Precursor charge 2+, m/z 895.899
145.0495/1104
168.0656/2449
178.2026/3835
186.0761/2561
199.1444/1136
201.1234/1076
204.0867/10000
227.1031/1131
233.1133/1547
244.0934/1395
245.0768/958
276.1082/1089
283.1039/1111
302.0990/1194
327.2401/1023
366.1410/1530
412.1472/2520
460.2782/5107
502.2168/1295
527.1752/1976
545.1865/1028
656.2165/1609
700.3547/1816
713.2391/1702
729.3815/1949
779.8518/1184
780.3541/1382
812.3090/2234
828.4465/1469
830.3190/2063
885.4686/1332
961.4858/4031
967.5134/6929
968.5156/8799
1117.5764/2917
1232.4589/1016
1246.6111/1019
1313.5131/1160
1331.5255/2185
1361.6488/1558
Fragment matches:
199.1444,internal VV
233.1133,y2
244.0934,b3
245.0768,internal ED
283.1039,b4-H2O
302.0990,internal GED
327.2401,internal VKV
412.1472,b5-H2O
460.2782,y4
527.1752,b6-H2O
545.1865,b6
656.2165,b7-H2O
713.2391,b8-H2O
779.8518,b16^2
780.3541,b16^2+i
812.3090,b9-H2O
830.3190,b9
961.4858,y9
1117.5764,y11
1232.4589,b13
1246.6111,y12
1313.5131,b14-H2O
1331.5255,b14
1361.6488,y13
Peptide call: EGGGEDEGVSDEAVKVVD
Confidence in the match: 0.90
PTMs: none | Theoretical neutral mass: 1789.7854 Da | Matched intensity: 47% | From protein: TCTP domain-containing protein (LOC112295590, A9RWX8) | Protein positions: 54-71 | Species: Physcomitrium patens | Order taken from the database: E1-G3, G4-E5, G8-V9, S10-A13, K15-V16, V17-D18

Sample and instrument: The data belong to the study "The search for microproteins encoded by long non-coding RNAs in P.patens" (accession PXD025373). The sample was prepared from Physcomitrium patens. Endogenous peptide extraction as described previously; LC-MS/MS on a Q Exactive HF. Sample conditions: material: gametophore; extract: endogenous peptides. Digestion: none; peptides measured without protease treatment. Which instrument and fragmentation? Q Exactive HF and HCD.